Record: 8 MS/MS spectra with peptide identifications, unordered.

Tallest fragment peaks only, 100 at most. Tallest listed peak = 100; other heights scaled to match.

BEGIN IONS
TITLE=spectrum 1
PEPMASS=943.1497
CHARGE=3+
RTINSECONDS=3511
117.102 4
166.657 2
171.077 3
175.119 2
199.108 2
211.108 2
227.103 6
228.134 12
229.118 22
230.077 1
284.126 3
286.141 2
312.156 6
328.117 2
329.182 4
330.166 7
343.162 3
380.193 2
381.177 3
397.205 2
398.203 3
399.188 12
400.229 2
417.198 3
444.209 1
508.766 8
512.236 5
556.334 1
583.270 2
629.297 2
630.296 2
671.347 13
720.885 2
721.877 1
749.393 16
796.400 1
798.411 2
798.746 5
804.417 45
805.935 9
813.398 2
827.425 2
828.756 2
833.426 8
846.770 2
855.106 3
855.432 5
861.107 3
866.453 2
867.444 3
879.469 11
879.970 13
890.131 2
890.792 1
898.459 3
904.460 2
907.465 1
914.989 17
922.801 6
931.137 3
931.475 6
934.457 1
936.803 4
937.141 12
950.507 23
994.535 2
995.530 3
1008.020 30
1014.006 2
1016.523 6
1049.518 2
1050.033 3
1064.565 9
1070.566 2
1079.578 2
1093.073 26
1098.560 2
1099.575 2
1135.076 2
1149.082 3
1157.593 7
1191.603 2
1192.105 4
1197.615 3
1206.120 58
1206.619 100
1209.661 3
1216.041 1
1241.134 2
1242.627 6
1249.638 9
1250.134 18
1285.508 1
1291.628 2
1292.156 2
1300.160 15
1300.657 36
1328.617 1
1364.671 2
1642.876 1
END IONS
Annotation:
y1: 175.119
y4: 400.229
y5: 556.334
y10: 1016.523
y10^2: 508.766
y13^2: 671.347
y14^2: 720.885
y15^2: 749.393
y16^2: 805.935
y17^2: 879.469
y18^2: 914.989
y19^2: 950.507
y20^2: 1008.020
y21^2: 1064.565
y22^2: 1093.073
y23^2: 1157.593
y24^2: 1206.120
y25^2: 1249.638
y25^3: 833.426
y26^2: 1300.160
y27^2: 1364.671
b2: 229.118
b3: 330.166
b4: 417.198
b8: 813.398
y23-17^2: 1149.082
y24-17^2: 1197.615
y25-17^2: 1241.134
b2-18: 211.108
b3-18: 312.156
b4-18: 399.188
precursor-18^3: 937.141
internal PE-28: 199.108
internal PE: 227.103
internal PEG: 284.126
internal TSP: 286.141
internal PEGL: 397.205
internal PEGLD: 512.236
internal PEGLDA: 583.270
y17^2 13C: 879.970
y24^2 13C: 1206.619
y25^2 13C: 1250.134
y26^2 13C: 1300.657
What it could be:
  VQ[+0.9840]TSPEGLDAAFIGVPLDTGTSNRPGAR 99%
Theoretical neutral mass: 2826.4148 Da; Bonds covered: 19 of 27; From protein: Guanidino acid hydrolase, mitochondrial (AGMAT, Q9BSE5); Protein's organism: Homo sapiens; Residues the ladder does not order: P16-D18, T19-N23, P25-A27

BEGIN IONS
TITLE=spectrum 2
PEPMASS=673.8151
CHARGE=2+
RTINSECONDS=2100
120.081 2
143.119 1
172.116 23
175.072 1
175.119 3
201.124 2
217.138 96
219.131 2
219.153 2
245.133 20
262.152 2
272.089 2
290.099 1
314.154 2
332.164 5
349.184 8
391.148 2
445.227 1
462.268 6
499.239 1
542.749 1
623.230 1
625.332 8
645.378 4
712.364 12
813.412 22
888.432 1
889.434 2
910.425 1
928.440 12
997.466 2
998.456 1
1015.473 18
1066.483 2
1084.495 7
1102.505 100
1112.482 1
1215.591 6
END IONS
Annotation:
y1: 175.119
y2: 262.152
y3: 349.184
y4: 462.268
y5: 625.332
y6: 712.364
y7: 813.412
y8: 928.440
y9: 1015.473
y10: 1102.505
y11: 1215.591
b2: 245.133
b3: 332.164
b9: 998.456
y8-18: 910.425
y9-18: 997.466
y9-18^2: 499.239
y10-18: 1084.495
y10-18^2: 542.749
b3-18: 314.154
a2: 217.138
internal SS: 175.072
internal IS: 201.124
internal SSD-18: 272.089
internal SSD: 290.099
internal SSDT: 391.148
What it could be:
  MISSDTSYLSSR 90%
Theoretical neutral mass: 1345.6184 Da; Bonds covered: 11 of 11; From protein: 1-aminocyclopropane-1-carboxylate synthase-like protein 1 (ACCS, Q96QU6); Protein's organism: Homo sapiens; Residues the ladder does not order: none

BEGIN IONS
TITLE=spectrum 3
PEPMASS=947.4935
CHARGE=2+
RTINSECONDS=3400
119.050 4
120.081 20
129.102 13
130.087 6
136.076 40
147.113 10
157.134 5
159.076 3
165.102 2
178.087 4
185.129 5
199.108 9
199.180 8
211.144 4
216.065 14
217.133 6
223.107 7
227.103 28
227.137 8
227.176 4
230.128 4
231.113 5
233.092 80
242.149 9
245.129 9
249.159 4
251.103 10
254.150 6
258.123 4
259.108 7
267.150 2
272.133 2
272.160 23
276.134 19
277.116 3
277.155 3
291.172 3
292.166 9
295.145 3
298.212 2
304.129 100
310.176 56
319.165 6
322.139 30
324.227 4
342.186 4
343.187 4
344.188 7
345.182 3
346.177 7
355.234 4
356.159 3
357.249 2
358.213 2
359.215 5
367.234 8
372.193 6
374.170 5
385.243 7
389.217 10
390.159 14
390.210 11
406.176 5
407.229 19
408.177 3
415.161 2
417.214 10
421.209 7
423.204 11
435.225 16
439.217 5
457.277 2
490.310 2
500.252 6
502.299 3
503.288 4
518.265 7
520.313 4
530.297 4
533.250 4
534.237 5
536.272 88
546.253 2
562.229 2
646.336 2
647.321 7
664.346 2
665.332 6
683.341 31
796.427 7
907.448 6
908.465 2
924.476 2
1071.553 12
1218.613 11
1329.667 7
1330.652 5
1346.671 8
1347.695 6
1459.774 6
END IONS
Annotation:
y1: 147.113
y2: 310.176
y3: 439.217
y4: 536.272
y5: 683.341
y6: 796.427
y7: 924.476
y8: 1071.553
y9: 1218.613
y10: 1346.671
y11: 1459.774
b2: 251.103
b3: 322.139
b4: 435.225
y1-18: 129.102
y1-17: 130.087
y2-18: 292.166
y3-18: 421.209
y4-18: 518.265
y5-18: 665.332
y7-17: 907.448
y10-17: 1329.667
b2-18: 233.092
b3-18: 304.129
b4-18: 417.214
b5-18: 530.297
a2: 223.107
a4: 407.229
internal AL-28: 157.134
internal SA: 159.076
internal AL: 185.129
internal PE-28: 199.108
internal LI-28: 199.180
internal FP-28: 217.133
internal PE: 227.103
internal LI: 227.176
internal IQ: 242.149
internal FP: 245.129
internal SAL-18: 254.150
internal FF-28: 267.150
internal SAL: 272.160
internal QF: 276.134
internal FF: 295.145
internal ALI: 298.212
internal LIQ: 355.234
internal FPE-18: 356.159
internal IFP: 358.213
internal FPE: 374.170
internal SALI: 385.243
internal IQF: 389.217
internal QFF: 423.204
internal LIQF: 502.299
imm. F: 120.081
imm. Y: 136.076
What it could be:
  YSALIQFFQIFPEYK 99%
Theoretical neutral mass: 1892.9713 Da; Bonds covered: 13 of 14; From protein: Probable serine carboxypeptidase CPVL (CPVL, Q9H3G5); Protein's organism: Homo sapiens; Residues the ladder does not order: Y1-S2

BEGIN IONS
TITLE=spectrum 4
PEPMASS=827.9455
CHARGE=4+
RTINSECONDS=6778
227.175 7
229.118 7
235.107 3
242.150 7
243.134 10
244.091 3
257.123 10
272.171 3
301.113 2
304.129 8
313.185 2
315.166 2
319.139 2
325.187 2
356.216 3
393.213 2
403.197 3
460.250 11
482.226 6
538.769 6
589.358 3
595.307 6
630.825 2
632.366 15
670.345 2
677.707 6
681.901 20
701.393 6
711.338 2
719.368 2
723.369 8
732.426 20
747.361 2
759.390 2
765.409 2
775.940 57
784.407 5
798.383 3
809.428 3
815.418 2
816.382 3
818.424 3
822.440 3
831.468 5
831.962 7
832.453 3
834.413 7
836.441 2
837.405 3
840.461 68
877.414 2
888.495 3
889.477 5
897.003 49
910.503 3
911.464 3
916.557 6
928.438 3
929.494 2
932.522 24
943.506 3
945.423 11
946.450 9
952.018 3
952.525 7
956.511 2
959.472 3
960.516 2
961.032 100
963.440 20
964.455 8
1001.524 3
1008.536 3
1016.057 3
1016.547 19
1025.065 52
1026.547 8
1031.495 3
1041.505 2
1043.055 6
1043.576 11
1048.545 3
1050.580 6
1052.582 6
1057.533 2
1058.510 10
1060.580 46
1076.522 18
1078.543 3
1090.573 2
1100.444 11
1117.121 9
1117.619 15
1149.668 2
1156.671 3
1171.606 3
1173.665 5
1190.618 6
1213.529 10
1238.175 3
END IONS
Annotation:
y2: 272.171
y12^2: 632.366
y13^2: 681.901
y14^2: 732.426
y15^2: 775.940
y16^2: 840.461
y17^2: 897.003
y18^2: 932.522
y19^2: 961.032
y20^2: 1025.065
y21^2: 1060.580
y22^2: 1117.121
y23^2: 1173.665
y24^2: 1238.175
b2: 235.107
b9: 963.440
b10: 1076.522
y17-17^2: 888.495
y19-18^2: 952.018
y19-17^2: 952.525
y20-18^2: 1016.057
y20-17^2: 1016.547
b3-18: 304.129
b4-18: 403.197
b8-18: 816.382
b9-18: 945.423
b10-18: 1058.510
b11-18: 1171.606
internal LL: 227.175
internal QL: 242.150
internal LE: 243.134
internal AQG: 257.123
internal DGQ: 301.113
internal LAQ: 313.185
internal SVGA: 315.166
internal LEL: 356.216
y22^2 13C: 1117.619
What it could be:
  FSSVDGQLELLAQGALESTVSSVGALHALRPR 90%
Theoretical neutral mass: 3307.7525 Da; Bonds covered: 15 of 31; From protein: Serine/threonine-protein phosphatase 6 regulatory subunit 1 (PPP6R1, Q9UPN7); Protein's organism: Homo sapiens; Residues the ladder does not order: F1-S2, S3-L8, S21-R30, P31-R32

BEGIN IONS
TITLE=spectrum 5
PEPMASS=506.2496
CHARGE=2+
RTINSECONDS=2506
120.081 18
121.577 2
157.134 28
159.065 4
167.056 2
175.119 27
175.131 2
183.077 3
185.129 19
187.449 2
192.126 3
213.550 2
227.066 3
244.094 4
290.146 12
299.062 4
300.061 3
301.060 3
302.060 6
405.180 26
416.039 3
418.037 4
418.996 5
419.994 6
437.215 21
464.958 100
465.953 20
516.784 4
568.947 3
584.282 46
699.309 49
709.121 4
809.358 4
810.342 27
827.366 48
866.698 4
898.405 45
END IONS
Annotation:
y1: 175.119
y2: 290.146
y3: 437.215
y4: 584.282
y5: 699.309
y6: 827.366
y7: 898.405
b2: 185.129
y6-18: 809.358
y6-17: 810.342
y6-18^2: 405.180
a2: 157.134
internal QD: 244.094
imm. F: 120.081
What it could be:
  LAQDFFDR 99%
Theoretical neutral mass: 1010.4821 Da; Bonds covered: 7 of 7; Residues the ladder does not order: none

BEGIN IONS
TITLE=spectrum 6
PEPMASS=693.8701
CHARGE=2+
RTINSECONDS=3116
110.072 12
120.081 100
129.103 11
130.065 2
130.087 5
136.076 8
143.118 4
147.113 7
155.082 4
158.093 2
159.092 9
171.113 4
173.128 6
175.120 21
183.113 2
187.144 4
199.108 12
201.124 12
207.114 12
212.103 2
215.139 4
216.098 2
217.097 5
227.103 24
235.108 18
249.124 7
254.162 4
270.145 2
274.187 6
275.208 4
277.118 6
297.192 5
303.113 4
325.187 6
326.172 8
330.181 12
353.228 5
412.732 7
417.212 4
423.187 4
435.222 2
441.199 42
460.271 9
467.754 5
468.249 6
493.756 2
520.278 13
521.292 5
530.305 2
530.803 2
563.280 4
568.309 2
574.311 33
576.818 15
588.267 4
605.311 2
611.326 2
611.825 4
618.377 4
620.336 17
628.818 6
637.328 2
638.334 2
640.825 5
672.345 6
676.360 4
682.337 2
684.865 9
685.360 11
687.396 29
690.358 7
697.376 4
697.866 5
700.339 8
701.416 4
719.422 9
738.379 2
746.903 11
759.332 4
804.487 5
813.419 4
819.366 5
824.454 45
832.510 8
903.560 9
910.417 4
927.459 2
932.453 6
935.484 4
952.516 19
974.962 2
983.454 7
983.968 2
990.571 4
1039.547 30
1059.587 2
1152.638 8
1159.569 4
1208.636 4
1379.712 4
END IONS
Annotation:
y1: 175.120
y2: 274.187
y3: 460.271
y4: 574.311
y5: 687.396
y6: 824.454
y6^2: 412.732
y7: 952.516
y8: 1039.547
y8^2: 520.278
y9: 1152.638
y9^2: 576.818
y10^2: 620.336
b2: 235.108
b4: 435.222
b5: 563.280
b6: 700.339
b7: 813.419
b8: 927.459
y1-17: 158.093
y7-17: 935.484
y7-17^2: 468.249
y9-17^2: 568.309
y10-18^2: 611.326
y10-17^2: 611.825
b2-18: 217.097
b3-18: 330.181
b4-18: 417.212
b6-18: 682.337
a2: 207.114
a6: 672.345
precursor-18^2: 684.865
precursor-17^2: 685.360
internal SL-28: 173.128
internal SL-18: 183.113
internal SL: 201.124
internal SQ: 216.098
imm. H: 110.072
imm. F: 120.081
imm. W: 159.092
What it could be:
  FSLSQHINWVR 99%
Theoretical neutral mass: 1385.7204 Da; Bonds covered: 10 of 10; From protein: POC1 centriolar protein homolog A (POC1A, Q8NBT0); Protein's organism: Homo sapiens; Residues the ladder does not order: none

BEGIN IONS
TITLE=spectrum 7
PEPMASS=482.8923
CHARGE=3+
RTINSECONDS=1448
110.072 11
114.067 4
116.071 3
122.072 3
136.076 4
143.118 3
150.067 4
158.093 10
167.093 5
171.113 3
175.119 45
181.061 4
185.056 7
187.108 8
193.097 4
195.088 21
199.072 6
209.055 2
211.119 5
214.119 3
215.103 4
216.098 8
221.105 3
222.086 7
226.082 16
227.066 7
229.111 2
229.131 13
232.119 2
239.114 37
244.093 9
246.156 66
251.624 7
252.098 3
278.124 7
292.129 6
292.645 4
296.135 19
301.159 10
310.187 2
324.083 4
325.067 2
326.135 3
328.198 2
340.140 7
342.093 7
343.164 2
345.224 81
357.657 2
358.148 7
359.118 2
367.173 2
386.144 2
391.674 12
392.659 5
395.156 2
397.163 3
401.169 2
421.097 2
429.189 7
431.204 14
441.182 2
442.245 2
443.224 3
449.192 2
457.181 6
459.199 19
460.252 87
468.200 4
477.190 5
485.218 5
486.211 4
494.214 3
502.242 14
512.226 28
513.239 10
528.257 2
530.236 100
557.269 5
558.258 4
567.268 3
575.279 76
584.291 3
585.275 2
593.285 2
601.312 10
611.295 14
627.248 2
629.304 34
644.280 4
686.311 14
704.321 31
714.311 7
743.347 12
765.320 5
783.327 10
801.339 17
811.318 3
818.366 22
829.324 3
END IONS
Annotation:
y1: 175.119
y2: 246.156
y3: 345.224
y4: 460.252
y5: 575.279
y6: 704.321
y7: 818.366
b2: 239.114
b3: 296.135
b4: 459.199
b5: 530.236
b6: 629.304
b7: 743.347
b9^2: 494.214
y1-17: 158.093
y2-17: 229.131
y3-17: 328.198
y4-18: 442.245
y4-17: 443.224
y5-18: 557.269
y5-17: 558.258
y6-18: 686.311
y7-17: 801.339
y7-17^2: 401.169
y10-18^2: 567.268
b2-18: 221.105
b3-18: 278.124
b5-18: 512.226
b6-18: 611.295
a2: 211.119
a4: 431.204
a5: 502.242
a6: 601.312
internal AV-28: 143.118
internal HG-28: 167.093
internal AV: 171.113
internal DV-28: 187.108
internal HG: 195.088
internal VN: 214.119
internal DV: 215.103
internal NE-28: 216.098
internal NE-18: 226.082
internal NE: 244.093
internal GYA: 292.129
internal VNE: 343.164
internal HGY: 358.148
internal NED: 359.118
internal HGYA: 429.189
imm. H: 110.072
imm. Y: 136.076
What it could be:
  THGYAVNEDDVAR 99%
Theoretical neutral mass: 1445.6535 Da; Bonds covered: 11 of 12; From protein: Probable serine carboxypeptidase CPVL (CPVL, Q9H3G5); Protein's organism: Homo sapiens; Residues the ladder does not order: T1-H2

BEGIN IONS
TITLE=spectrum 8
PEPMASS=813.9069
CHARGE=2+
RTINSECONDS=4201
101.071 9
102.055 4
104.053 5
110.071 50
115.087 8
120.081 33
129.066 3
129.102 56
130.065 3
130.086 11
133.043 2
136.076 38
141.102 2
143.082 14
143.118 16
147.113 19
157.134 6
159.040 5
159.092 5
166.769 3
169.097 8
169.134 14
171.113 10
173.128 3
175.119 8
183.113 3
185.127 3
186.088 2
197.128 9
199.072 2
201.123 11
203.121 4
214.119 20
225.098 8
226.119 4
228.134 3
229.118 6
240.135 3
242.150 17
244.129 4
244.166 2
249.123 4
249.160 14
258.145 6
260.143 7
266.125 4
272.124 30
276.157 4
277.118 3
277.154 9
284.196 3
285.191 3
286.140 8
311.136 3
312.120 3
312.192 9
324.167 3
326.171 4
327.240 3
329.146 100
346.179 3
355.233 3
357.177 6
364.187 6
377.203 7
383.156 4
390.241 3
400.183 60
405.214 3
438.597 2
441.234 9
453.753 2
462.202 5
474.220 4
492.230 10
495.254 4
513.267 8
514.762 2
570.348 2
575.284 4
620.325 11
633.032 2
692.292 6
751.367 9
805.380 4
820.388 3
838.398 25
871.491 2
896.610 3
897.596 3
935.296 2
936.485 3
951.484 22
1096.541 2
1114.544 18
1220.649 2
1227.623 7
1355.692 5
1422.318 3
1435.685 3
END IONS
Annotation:
y1: 147.113
y2: 276.157
y3: 377.203
y4: 492.230
y5: 620.325
y6: 751.367
y7: 838.398
y8: 951.484
y9: 1114.544
y10: 1227.623
y12: 1355.692
b1: 159.040
b2: 272.124
b3: 329.146
b4: 400.183
b5: 513.267
y1-18: 129.102
y1-17: 130.086
y2-18: 258.145
y4-18: 474.220
y7-18: 820.388
y9-18: 1096.541
b3-18: 311.136
b5-18: 495.254
a2: 244.129
internal GA-28: 101.071
internal GA: 129.066
internal LG-28: 143.118
internal AL-28: 157.134
internal LG: 171.113
internal LS-28: 173.128
internal LS-18: 183.113
internal AL: 185.127
internal LS: 201.123
internal LGA: 242.150
internal LY-28: 249.160
internal MK: 260.143
internal LY: 277.154
internal YLS-18: 346.179
internal LGAL: 355.233
internal YLS: 364.187
internal LYL: 390.241
internal GALY: 405.214
internal SMKD: 462.202
imm. E: 102.055
imm. M: 104.053
imm. Y: 136.076
What it could be:
  [+43.0058]-DLGALYLSMKDTEK 99%
Theoretical neutral mass: 1625.7971 Da; Bonds covered: 13 of 13; From protein: Pleckstrin (PLEK, P08567); Protein's organism: Homo sapiens; Residues the ladder does not order: none

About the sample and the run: The origin of the sample is Homo sapiens. Ion dissociation was performed by HCD.